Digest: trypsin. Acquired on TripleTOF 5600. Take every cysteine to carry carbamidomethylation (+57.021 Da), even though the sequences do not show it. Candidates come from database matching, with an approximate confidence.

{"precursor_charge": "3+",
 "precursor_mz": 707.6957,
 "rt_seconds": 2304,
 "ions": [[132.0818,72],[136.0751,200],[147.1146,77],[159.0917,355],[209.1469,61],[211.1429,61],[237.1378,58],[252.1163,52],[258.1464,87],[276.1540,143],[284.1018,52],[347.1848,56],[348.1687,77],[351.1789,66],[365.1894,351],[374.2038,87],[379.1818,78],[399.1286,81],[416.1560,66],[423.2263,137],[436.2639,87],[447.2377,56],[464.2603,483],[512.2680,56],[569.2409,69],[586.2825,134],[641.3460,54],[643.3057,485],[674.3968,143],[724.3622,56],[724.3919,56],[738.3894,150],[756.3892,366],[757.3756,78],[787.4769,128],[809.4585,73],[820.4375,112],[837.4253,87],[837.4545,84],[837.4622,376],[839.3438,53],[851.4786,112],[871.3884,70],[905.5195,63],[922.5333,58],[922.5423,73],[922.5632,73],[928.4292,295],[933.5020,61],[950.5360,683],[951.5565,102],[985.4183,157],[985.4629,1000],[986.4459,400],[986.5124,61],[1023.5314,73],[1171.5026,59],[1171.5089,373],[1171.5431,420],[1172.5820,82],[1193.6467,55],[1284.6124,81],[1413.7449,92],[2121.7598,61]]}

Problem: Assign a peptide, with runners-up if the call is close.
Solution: LNHVPLYLWGGDIGYFEK
Assignment confidence: secure, 99%
Other contenders: none

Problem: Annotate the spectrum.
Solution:
m/z 985.4629: y9
m/z 950.5360: b8
m/z 643.3057: y5
m/z 464.2603: b4
m/z 1171.5431: y10
m/z 837.4622: b7
m/z 756.3892: y6
m/z 159.0917: imm W
m/z 365.1894: b3
m/z 928.4292: y8
m/z 136.0751: imm Y
m/z 738.3894: y6-H2O
m/z 276.1540: y2
m/z 674.3968: b6
m/z 423.2263: y3
m/z 586.2825: y4
m/z 820.4375: b7-NH3
m/z 258.1464: y2-H2O
m/z 436.2639: a4
m/z 374.2038: int(PLY)
m/z 1284.6124: y11
m/z 348.1687: b3-NH3
m/z 147.1146: y1
m/z 922.5423: a8
m/z 416.1560: int(WGGD)
m/z 351.1789: int(NHV)
m/z 933.5020: b8-NH3
m/z 211.1429: int(PL)
m/z 347.1848: b3-H2O
m/z 447.2377: b4-NH3
m/z 724.3622: y12++
m/z 1193.6467: b10

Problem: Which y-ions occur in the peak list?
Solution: y1, y2, y3, y4, y5, y6, y8, y9, y10, y11 and y12.